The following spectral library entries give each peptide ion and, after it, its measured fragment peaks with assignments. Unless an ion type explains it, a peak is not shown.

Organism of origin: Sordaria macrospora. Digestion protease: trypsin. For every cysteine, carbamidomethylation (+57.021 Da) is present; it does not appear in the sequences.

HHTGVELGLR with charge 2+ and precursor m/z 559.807
(844.4882 : 100) "y8" | (275.1247 : 57) "b2" | (110.0717 : 56) "H immonium" | (743.4408 : 40) "y7"
(482.2723 : 30) "y9-H2O(2+)" | (491.2775 : 17) "y9(2+)" | (981.5454 : 17) "y9" | (826.4838 : 15) "y8-H2O"
(550.8016 : 12) "parent-H2O(2+)" | (458.3074 : 10) "y4" | (247.1296 : 10) "a2" | (175.1189 : 8) "y1"
(239.1134 : 8) "internal-HT" | (86.0972 : 5) "L/I immonium" | (587.3530 : 3) "y5" | (158.0931 : 2) "y1-NH3"
(686.4155 : 2) "y6" | (376.1717 : 1) "b3" | (328.1973 : 1) "y3-NH3"
Estimated probability: 0.99

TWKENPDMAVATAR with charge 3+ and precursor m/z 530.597
(418.2405 : 100) "y4" | (517.3088 : 90) "y5" | (588.3458 : 77) "y6" | (871.3906 : 52) "b7"
(719.3869 : 52) "y7" | (260.1395 : 26) "a2" | (347.2032 : 24) "y3" | (659.3141 : 20) "b5"
(288.1339 : 19) "b2" | (213.0870 : 17) "internal-PD" | (175.1187 : 16) "y1" | (834.4135 : 12) "y8"
(1073.4666 : 11) "b9" | (143.1176 : 9) "internal-AV-CO" | (1002.4412 : 9) "b8" | (931.4691 : 8) "y9"
(229.1287 : 7) "y2-NH3" | (171.1125 : 7) "internal-AV" | (545.2703 : 7) "b4" | (401.2145 : 6) "y4-NH3"
(400.2325 : 6) "y4-H2O" | (1045.5154 : 6) "y10" | (158.0927 : 5) "y1-NH3" | (1302.6406 : 5) "y12"
(330.1786 : 5) "y3-NH3" | (246.1550 : 5) "y2" | (372.1864 : 4) "internal-KEN" | (853.3802 : 4) "b7-H2O"
(1055.4570 : 4) "b9-H2O" | (173.0914 : 4) "internal-AT"
Estimated probability: 0.99

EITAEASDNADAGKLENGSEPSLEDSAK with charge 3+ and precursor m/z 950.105
(846.4225 : 100) "y8" | (215.1392 : 63) "a2" | (2234.0015 : 40) "y22" | (326.1702 : 34) "b3-H2O"
(1475.6793 : 30) "y14" | (1362.6003 : 25) "y13" | (1119.5126 : 24) "y11" | (397.2079 : 22) "b4-H2O"
(2606.1587 : 21) "y26" | (302.1344 : 19) "internal-TAE" | (243.1340 : 18) "b2" | (305.1817 : 16) "y3"
(1660.7795 : 16) "y16" | (1233.5638 : 16) "y12" | (201.0872 : 13) "internal-AE" | (1731.8051 : 11) "y17"
(526.2521 : 11) "b5-H2O" | (2031.9198 : 11) "y20" | (549.2532 : 10) "y5" | (420.2090 : 10) "y4"
(975.4640 : 10) "y9" | (344.1816 : 9) "b3" | (1153.0431 : 9) "y23(2+)" | (225.1235 : 8) "b2-H2O"
(1062.4871 : 8) "y10" | (373.1714 : 8) "internal-TAEA" | (1209.0424 : 6) "y24-NH3(2+)" | (749.3628 : 5) "y7"
(597.2844 : 5) "b6-H2O"
Estimated probability: 0.99

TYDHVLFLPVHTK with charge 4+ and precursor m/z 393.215
(581.3401 : 100) "y5" | (120.0808 : 46) "F immonium" | (237.1217 : 34) "a2" | (385.2180 : 33) "y3"
(465.2444 : 21) "internal-DHVL" | (367.2086 : 18) "y3-H2O" | (291.1734 : 17) "y5(2+)" | (136.0753 : 16) "Y immonium"
(233.1648 : 16) "internal-LF-CO" | (334.1868 : 14) "internal-PVH" | (352.1604 : 14) "internal-DHV" | (563.3270 : 14) "y5-H2O"
(239.1133 : 13) "internal-HT" | (515.2227 : 12) "internal-YDHV" | (253.0930 : 12) "internal-DH" | (416.1546 : 11) "internal-YDH"
(484.2871 : 11) "y4" | (694.4216 : 10) "y6" | (248.1596 : 10) "y2" | (517.2000 : 9) "b4"
(261.1591 : 8) "internal-LF" | (435.2328 : 8) "internal-PVHT" | (729.3563 : 6) "b6" | (876.4172 : 6) "b7"
(616.2714 : 5) "b5" | (489.2090 : 5) "a4" | (225.0975 : 4) "internal-DH-CO" | (584.3152 : 4) "b10-H2O(2+)"
Estimated probability: 0.99

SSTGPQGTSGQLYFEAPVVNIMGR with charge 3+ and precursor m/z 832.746
(885.4971 : 100) "y8" | (956.5341 : 24) "y9" | (1085.5742 : 20) "y10" | (1232.6476 : 18) "y11"
(689.3778 : 15) "y6" | (1101.5153 : 11) "b12" | (277.1185 : 9) "internal-FE" | (590.3070 : 9) "y5"
(988.4316 : 8) "b11" | (1264.5891 : 6) "b13" | (283.1431 : 5) "internal-YF-CO" | (1246.5579 : 5) "b13-H2O"
(197.1287 : 5) "internal-PV" | (788.4463 : 4) "y7" | (1083.5067 : 4) "b12-H2O" | (970.4156 : 4) "b11-H2O"
(311.1391 : 4) "internal-YF" | (363.1813 : 3) "y3" | (348.1563 : 3) "internal-FEA" | (1084.4927 : 3) "b12-NH3"
(476.2645 : 2) "y4" | (558.2502 : 2) "b6" | (232.1397 : 2) "y2" | (440.1802 : 2) "internal-YFE"
(1395.7051 : 2) "y12" | (410.2385 : 2) "internal-PVVN" | (296.1974 : 2) "internal-PVV" | (249.1229 : 2) "internal-FE-CO"
(226.1188 : 1) "internal-PQ" | (868.4642 : 1) "y8-NH3"
Estimated probability: 0.99